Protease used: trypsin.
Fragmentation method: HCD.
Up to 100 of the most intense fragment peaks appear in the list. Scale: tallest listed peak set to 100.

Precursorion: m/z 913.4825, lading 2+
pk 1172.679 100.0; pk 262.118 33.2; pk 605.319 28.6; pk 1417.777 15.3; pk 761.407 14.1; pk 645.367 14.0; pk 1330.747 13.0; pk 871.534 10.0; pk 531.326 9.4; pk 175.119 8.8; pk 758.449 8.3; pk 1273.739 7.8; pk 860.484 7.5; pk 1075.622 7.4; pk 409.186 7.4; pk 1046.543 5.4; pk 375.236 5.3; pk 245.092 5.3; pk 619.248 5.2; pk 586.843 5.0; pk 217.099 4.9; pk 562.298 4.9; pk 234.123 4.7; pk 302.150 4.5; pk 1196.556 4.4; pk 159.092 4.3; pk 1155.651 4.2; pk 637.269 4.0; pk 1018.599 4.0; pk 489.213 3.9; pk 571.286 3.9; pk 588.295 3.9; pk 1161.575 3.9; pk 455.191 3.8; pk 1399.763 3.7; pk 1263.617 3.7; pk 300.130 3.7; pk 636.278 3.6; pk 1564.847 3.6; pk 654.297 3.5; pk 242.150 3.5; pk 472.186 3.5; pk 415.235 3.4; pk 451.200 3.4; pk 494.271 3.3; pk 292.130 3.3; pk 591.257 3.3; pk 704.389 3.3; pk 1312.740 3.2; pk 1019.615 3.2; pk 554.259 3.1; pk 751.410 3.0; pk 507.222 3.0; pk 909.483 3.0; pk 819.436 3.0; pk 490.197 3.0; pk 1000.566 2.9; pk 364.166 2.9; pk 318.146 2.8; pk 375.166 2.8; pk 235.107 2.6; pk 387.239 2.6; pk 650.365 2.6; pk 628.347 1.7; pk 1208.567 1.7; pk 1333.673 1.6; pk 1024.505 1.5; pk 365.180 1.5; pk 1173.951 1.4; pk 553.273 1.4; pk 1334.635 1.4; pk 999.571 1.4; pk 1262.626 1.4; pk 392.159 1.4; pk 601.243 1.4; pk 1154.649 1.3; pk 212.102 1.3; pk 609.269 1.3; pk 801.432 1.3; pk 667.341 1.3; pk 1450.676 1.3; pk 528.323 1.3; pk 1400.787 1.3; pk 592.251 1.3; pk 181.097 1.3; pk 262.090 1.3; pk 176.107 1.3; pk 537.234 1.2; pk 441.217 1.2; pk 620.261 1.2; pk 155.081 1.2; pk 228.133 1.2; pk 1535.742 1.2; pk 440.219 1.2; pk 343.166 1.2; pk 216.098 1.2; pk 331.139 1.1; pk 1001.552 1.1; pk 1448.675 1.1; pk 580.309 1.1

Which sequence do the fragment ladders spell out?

The neutral mass of the precursor (m/z 913.4825, 2+) is 1824.950 Da.

Here is the y series, read from the C-terminus and starting from water plus a proton (19.018):
y1 175.119: +156.101 = R
y3 375.236: +200.117 = possibly L/I + S, or T + V (order not shown)
y ion 531.326: +156.090 = possibly R, or G + V (order not shown)
y ion 645.367: +114.041 = N
y ion 758.449: +113.082 = L/I
y ion 871.534: +113.085 = L/I
y ion 1018.599: +147.065 = F
y ion 1075.622: +57.023 = G
y ion 1172.679: +97.057 = P
y ion 1273.739: +101.060 = T
y ion 1330.747: +57.008 = G
y ion 1417.777: +87.030 = S
y ion 1564.847: +147.070 = F
From the final y ion to the full peptide (MH+): 261.11 = possibly F + N (order not shown)

b series, read from the N-terminus, beginning at a proton (1.007):
b2 262.118: +261.111 = possibly F + N (order not shown)
b3 409.186: +147.068 = F

From these steps alone: [261.111 Da]FSGTPGFLLN[156.090 Da][200.117 Da]R. I and L are not distinguished.

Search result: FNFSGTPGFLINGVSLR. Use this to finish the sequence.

- FN: calculated 261.111, observed 261.111
- GV: calculated 156.090, observed 156.090
- SL: calculated 200.116, observed 200.117
Total: 1824.952 Da calculated, 1824.950 Da from the precursor.

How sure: 0.99
Assigned peaks: 175.119 y1 | 375.236 y3 | 531.326 y5 | 645.367 y6 | 758.449 y7 | 871.534 y8 | 1018.599 y9 | 1075.622 y10 | 1172.679 y11 | 586.843 y11++ | 1273.739 y12 | 1330.747 y13 | 1417.777 y14 | 1564.847 y15 | 262.118 b2 | 409.186 b3 | 628.347 y6-NH3 | 1155.651 y11-NH3 | 1312.740 y13-H2O | 1399.763 y14-H2O | 245.092 b2-NH3 | 392.159 b3-NH3 | 636.278 b6-H2O | 637.269 b6-NH3 | 234.123 a2 | 155.081 internal-PG | 217.099 internal-FS-H2O | 228.133 internal-IN | 235.107 internal-FS | 292.130 internal-FSG | 302.150 internal-PGF | 415.235 internal-PGFL